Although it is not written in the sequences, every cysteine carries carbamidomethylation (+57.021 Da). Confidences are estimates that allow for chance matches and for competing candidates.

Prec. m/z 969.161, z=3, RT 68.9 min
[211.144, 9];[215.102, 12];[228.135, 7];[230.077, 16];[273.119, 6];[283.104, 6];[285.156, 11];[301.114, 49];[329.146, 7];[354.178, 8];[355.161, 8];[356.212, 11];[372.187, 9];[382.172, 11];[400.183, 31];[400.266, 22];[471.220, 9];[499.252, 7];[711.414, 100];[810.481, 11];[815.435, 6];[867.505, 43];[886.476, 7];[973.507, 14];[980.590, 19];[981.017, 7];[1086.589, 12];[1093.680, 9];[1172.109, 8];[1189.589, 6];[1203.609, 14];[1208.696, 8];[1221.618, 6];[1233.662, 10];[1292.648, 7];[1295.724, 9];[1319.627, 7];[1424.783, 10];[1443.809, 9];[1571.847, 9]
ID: VDGGAVANNFLM(ox)QFQ(deam)SDILGVPVDRPK picked at isotope +1
ID confidence: 0.90
Modified residues: oxidation on M12 and deamidation on Q15
Monoisotopic mass: 2903.4487 Da
Protein: Glycerol kinase (glpK, F4LVR2)
Residues: 406-432
Organism: Tepidanaerobacter acetatoxydans
Observed mass: 2904.461 Da (M+1 peak)
Order not fixed by the main ion series: V1-D2, A7-Q13, P22-D24, R25-K27
Peak annotations: y3 at 400.266, y6 at 711.414, y6(2+) at 356.212, y7 at 810.481, y8 at 867.505, y9 at 980.590, y10 at 1093.680, y11 at 1208.696, y12 at 1295.724, y13 at 1424.783, y14 at 1571.847, y21(2+) at 1203.609, b2 at 215.102, b4 at 329.146, b5 at 400.183, b6 at 499.252, b5-H2O at 382.172, a5 at 372.187, int. GAV at 228.135, int. DGG at 230.077, int. VAN at 285.156, int. DGGA at 301.114

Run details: Recorded for this sample: organism: SEM1b microbial consortium (Ruminiclostridium thermocellum, Coprothermobacter proteolyticus, Methanothermobacter thermautotrophicus and others); material: cells from culture; medium: spruce cellulose medium; time: 23 h. The digestion used trypsin. Instrument = Q Exactive; fragmentation = HCD.